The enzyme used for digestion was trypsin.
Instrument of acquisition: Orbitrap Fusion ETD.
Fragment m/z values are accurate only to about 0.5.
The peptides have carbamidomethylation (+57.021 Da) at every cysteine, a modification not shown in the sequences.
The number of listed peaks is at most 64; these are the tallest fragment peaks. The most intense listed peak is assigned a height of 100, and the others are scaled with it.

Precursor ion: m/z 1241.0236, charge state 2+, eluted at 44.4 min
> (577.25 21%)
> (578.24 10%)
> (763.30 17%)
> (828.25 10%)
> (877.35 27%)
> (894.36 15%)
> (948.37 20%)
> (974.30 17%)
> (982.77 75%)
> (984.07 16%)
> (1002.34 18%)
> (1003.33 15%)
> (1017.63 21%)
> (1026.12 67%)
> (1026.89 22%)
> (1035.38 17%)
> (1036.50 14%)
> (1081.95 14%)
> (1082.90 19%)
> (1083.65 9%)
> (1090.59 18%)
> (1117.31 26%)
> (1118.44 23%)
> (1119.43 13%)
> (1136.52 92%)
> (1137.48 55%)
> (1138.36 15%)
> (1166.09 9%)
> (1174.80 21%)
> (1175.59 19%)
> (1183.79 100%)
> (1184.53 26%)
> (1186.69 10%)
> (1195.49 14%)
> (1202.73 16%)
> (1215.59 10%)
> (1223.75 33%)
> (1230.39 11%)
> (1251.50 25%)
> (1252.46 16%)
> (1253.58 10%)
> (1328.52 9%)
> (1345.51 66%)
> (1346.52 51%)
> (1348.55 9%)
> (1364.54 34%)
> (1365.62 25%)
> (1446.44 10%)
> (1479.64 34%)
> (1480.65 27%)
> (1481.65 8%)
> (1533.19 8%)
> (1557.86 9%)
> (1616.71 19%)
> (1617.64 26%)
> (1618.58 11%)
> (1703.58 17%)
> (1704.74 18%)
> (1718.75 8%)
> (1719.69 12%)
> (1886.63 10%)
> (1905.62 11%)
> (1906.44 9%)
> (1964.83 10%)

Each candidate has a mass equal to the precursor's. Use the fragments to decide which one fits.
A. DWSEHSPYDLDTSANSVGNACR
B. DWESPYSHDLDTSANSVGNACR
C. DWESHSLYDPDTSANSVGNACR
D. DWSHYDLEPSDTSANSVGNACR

Answer: B
Matched b and y ion counts: 19 for A, 22 for B, 17 for C and 14 for D.

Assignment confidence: 0.99
Interpreted peaks:
ion	m/z
y21^2+	1183.79
y11	1136.52
y18^2+	982.77
y19^2+	1026.12
b11	1345.51
y11 M+1	1137.48
b11 M+1	1346.52
y13	1364.54
y14	1479.64
y8	877.35
y14 M+1	1480.65
b9	1117.31
y12	1251.50
y13 M+1	1365.62
y5	577.25
y9	948.37
y15	1616.71
y16 M+1	1704.74
b8	1002.34
y20^2+	1090.59
y7	763.30
y10	1035.38
a8	974.30
y16	1703.58
y12 M+1	1252.46
y10 M+1	1036.50
b10	1230.39
b12	1446.44
y5 M+1	578.24
b15	1718.75